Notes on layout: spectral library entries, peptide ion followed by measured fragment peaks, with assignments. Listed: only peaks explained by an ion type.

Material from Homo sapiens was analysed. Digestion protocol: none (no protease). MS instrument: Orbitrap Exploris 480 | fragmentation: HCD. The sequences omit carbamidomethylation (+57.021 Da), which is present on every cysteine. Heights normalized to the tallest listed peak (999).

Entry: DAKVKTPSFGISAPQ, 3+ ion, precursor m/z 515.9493
(120.081, 390) F immonium
(130.050, 211) y1-17
(147.077, 476) y1
(159.077, 88) a2
(199.108, 140) b4-17^2
(227.103, 292) y2-17
(244.129, 999) y2
(315.167, 59) b3
(414.235, 113) b4
(572.825, 66) b11^2
(607.332, 109) b12-18^2
(1031.548, 97) b10
Chance of being right: 99%

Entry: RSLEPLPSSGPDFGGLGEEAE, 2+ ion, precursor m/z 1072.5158
(120.081, 128) F immonium
(130.050, 36) y1-18
(148.060, 153) y1
(155.082, 55) internal-GP
(159.076, 53) internal-GE-28
(187.071, 190) internal-GE
(201.088, 59) y2-18
(213.087, 47) internal-PD
(219.098, 110) y2
(259.092, 43) internal-EE
(316.114, 134) internal-GEE
(330.129, 70) y3-18
(348.141, 34) y3
(357.225, 73) b3
(387.151, 91) internal-GEEA
(458.276, 76) a4
(486.268, 560) b4
(534.204, 42) y5
(541.223, 45) internal-PSSGPD
(583.320, 37) b5
(668.410, 361) a6
(696.404, 999) b6
(704.312, 44) y7
(749.369, 75) b15^2
(749.871, 99) b15^2 isotope
(761.331, 61) y8
(793.456, 62) b7
(805.914, 36) b16^2
(834.429, 46) b17^2
(834.923, 51) b17^2 isotope
(852.500, 38) a8
(880.490, 108) b8
(908.400, 41) y9
(939.524, 52) a9
(967.522, 130) b9
(1024.544, 150) b10
(1120.486, 47) y11
(1177.502, 54) y12
(1236.621, 298) b12
(1383.689, 131) b13
(1440.714, 113) b14
(1448.621, 175) y15
(1497.737, 117) b15
(1498.734, 126) b15 isotope
(1582.827, 82) a16
(1610.825, 131) b16
(1611.822, 149) b16 isotope
(1796.892, 42) b18
(1797.890, 62) b18 isotope
Chance of being right: 99%